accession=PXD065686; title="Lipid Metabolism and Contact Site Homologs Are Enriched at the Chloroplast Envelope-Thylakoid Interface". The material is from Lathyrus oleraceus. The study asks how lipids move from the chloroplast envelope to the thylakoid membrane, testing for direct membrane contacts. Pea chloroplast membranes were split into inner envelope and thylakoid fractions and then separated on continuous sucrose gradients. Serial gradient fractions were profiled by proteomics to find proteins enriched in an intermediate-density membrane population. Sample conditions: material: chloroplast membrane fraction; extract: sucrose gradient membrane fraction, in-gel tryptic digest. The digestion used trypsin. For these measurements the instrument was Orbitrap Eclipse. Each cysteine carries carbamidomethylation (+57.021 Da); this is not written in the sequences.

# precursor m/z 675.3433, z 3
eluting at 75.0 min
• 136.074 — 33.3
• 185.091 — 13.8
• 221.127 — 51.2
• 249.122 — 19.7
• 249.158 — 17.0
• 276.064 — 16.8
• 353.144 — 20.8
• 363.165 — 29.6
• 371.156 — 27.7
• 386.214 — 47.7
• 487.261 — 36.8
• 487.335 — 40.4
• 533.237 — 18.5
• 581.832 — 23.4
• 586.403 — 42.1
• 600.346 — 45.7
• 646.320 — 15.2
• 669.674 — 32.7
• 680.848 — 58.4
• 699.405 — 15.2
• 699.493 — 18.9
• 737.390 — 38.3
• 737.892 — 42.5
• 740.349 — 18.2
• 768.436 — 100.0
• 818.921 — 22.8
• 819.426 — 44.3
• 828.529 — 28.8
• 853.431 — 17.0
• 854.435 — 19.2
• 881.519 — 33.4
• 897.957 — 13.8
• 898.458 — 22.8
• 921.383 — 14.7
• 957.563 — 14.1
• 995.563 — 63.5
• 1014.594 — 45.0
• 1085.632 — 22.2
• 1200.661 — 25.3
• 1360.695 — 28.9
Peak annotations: 487.335 -> y4; 586.403 -> y5; 699.493 -> y6; 828.529 -> y7; 1014.594 -> y9; 1085.632 -> y10; 1200.661 -> y11; 1360.695 -> y12; 680.848 -> y12++; 737.390 -> y13++; 818.921 -> y14++; 854.435 -> y15++; 897.957 -> y16++; 371.156 -> b4-NH3; 533.237 -> b5-H2O; 646.320 -> b6-H2O; 921.383 -> b8-H2O; 276.064 -> internal-CD; 136.074 -> imm(Y); 737.892 -> y13++ isotope; 819.426 -> y14++ isotope; 898.458 -> y16++ isotope
Peptide call: QTSAYICDAGEELVALRK (high)
Mods: only the fixed ones | Formula: C86H142N24O30S | Theoretical neutral mass: 2023.0044 Da | Mass error: +1.8 ppm | Intensity explained: 52% | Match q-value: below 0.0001 | Protein match: Zeta-carotene desaturase (KIW84_063968, A0A9D5A5I4) | Measured neutral mass: 2023.008 Da | Residues whose order the peaks leave open: Q1-T2, G10-E11, A15-K18